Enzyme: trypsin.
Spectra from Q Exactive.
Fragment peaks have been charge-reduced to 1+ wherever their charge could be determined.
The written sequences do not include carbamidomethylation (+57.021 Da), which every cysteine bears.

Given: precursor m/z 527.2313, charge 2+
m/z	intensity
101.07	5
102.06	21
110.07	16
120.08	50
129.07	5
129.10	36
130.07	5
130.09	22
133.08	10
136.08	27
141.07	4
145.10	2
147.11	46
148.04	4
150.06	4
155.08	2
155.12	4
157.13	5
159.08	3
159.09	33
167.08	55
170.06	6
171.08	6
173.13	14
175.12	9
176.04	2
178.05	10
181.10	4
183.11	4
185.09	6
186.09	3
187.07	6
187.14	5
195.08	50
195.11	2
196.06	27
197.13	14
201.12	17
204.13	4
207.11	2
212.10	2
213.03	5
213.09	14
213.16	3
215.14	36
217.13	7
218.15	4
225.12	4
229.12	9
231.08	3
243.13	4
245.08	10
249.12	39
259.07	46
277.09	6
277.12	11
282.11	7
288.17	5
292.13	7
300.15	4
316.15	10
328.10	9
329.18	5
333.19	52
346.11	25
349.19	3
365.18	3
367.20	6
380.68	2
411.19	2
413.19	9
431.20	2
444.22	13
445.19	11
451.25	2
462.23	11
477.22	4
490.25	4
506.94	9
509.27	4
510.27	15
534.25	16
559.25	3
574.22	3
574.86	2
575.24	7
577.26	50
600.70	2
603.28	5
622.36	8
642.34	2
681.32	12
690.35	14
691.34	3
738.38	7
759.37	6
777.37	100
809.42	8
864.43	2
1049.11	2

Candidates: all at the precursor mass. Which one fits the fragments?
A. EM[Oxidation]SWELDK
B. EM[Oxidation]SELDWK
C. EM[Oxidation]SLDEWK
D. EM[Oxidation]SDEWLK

C fits best. Compare the matched b and y ions: 4 for A, 5 for B, 7 for C and 4 for D.

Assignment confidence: 99%
Assigned peaks: 777.37 is y6; 333.19 is y2; 577.26 is y4; 147.11 is y1; 259.07 is b2-H2O; 129.10 is y1-H2O; 159.09 is W immonium; 346.11 is b3-H2O; 130.09 is y1-NH3; 102.06 is a1; 213.09 is b2-CH4SO; 690.35 is y5; 444.22 is y3-H2O; 445.19 is int. SLDE; 462.23 is y3; 316.15 is int. SLD; 277.09 is b2; 759.37 is y6-H2O; 574.22 is b5-H2O; 559.25 is y4-H2O; 380.68 is y6-NH3^2+